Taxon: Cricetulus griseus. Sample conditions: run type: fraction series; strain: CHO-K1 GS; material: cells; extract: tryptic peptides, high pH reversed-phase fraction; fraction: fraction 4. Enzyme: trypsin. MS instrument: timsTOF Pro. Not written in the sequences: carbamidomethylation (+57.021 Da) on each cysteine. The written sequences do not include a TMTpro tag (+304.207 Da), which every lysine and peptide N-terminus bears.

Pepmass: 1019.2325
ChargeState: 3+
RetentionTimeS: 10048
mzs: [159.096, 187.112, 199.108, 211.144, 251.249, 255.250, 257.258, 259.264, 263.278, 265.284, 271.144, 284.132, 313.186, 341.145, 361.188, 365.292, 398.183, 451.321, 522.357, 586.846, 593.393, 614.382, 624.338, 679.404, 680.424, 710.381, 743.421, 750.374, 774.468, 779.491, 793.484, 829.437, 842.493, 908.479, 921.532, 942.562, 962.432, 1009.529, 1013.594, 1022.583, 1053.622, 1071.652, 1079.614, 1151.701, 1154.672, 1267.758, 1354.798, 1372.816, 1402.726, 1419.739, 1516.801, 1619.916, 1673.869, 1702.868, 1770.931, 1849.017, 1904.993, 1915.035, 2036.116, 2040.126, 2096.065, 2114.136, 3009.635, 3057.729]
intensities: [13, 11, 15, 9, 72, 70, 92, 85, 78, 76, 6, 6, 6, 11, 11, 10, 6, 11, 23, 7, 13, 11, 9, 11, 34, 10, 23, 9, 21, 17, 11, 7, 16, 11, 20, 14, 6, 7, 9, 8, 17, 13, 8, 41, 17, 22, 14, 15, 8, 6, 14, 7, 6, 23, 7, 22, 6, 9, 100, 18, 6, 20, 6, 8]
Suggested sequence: ELVFQTGPENPWLVQAYVSAAK
Match probability: 0.99
Mods: only the fixed ones
Chemical formula: C130[13C]14H221N29[15N]4O39
Calculated monoisotopic mass: 3054.6676 Da
Mass error: +2.7 ppm
Matched intensity: 20%
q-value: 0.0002
Measured neutral mass: 3054.676 Da
Residues whose order the peaks leave open: E1-F4, P8-N10, L13-V14
Assigned peaks:
y1	451.321
y2	522.357
y3	593.393
y4	680.424
y5	779.491
b4	793.484
b5	921.532
y6	942.562
y7	1013.594
b6	1022.583
b7	1079.614
b10-NH3	1402.726
b10	1419.739
b11	1516.801
y12-NH3	1619.916
b12	1702.868
b14	1915.035
b16	2114.136
Apparently also in the isolation window: ATPLSPTVTLSMSTDVPLVVEYK, 3+, precursor 1019.57. Ions: y2 614.382, y3 743.421, b5 774.468, y4 842.493, y7 1151.701